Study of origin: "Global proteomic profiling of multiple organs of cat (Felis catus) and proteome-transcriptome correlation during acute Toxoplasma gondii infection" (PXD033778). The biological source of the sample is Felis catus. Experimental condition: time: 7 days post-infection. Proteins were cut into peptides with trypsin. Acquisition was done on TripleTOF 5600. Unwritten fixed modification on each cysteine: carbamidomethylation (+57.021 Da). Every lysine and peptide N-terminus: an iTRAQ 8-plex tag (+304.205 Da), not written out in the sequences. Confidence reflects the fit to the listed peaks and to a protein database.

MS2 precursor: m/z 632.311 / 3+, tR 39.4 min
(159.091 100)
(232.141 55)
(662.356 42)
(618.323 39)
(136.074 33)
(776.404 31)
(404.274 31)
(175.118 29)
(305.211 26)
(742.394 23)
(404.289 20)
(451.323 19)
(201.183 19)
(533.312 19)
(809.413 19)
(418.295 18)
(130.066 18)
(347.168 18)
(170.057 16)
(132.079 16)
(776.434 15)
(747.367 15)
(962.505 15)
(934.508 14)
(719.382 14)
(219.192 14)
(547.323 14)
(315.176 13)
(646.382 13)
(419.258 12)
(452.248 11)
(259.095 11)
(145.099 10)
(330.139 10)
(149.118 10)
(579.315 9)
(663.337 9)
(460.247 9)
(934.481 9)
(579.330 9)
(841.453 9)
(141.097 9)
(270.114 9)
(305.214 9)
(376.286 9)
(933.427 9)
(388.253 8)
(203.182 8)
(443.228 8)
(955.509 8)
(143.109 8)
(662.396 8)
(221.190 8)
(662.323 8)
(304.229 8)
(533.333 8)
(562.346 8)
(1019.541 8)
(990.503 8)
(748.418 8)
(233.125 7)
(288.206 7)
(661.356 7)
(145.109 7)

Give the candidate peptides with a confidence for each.
NQDFMNVYYQIR [0.99]

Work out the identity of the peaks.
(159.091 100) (n/a)
(232.141 55) (n/a)
(662.356 42) (b3)
(618.323 39) (n/a)
(136.074 33) (imm Y)
(776.404 31) (n/a)
(404.274 31) (n/a)
(175.118 29) (y1)
(305.211 26) (n/a)
(742.394 23) (y5)
(404.289 20) (n/a)
(451.323 19) (n/a)
(201.183 19) (n/a)
(533.312 19) (n/a)
(809.413 19) (b4)
(418.295 18) (n/a)
(130.066 18) (n/a)
(347.168 18) (n/a)
(170.057 16) (n/a)
(132.079 16) (n/a)
(776.434 15) (n/a)
(747.367 15) (n/a)
(962.505 15) (n/a)
(934.508 14) (n/a)
(719.382 14) (n/a)
(219.192 14) (n/a)
(547.323 14) (b2)
(315.176 13) (n/a)
(646.382 13) (n/a)
(419.258 12) (b1)
(452.248 11) (n/a)
(259.095 11) (n/a)
(145.099 10) (n/a)
(330.139 10) (n/a)
(149.118 10) (n/a)
(579.315 9) (n/a)
(663.337 9) (n/a)
(460.247 9) (n/a)
(934.481 9) (n/a)
(579.330 9) (y4)
(841.453 9) (y6)
(141.097 9) (n/a)
(270.114 9) (n/a)
(305.214 9) (tag ion)
(376.286 9) (n/a)
(933.427 9) (n/a)
(388.253 8) (n/a)
(203.182 8) (n/a)
(443.228 8) (n/a)
(955.509 8) (y7)
(143.109 8) (n/a)
(662.396 8) (n/a)
(221.190 8) (n/a)
(662.323 8) (n/a)
(304.229 8) (n/a)
(533.333 8) (n/a)
(562.346 8) (n/a)
(1019.541 8) (n/a)
(990.503 8) (n/a)
(748.418 8) (n/a)
(233.125 7) (n/a)
(288.206 7) (y2)
(661.356 7) (n/a)
(145.109 7) (n/a)

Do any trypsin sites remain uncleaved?
No missed sites.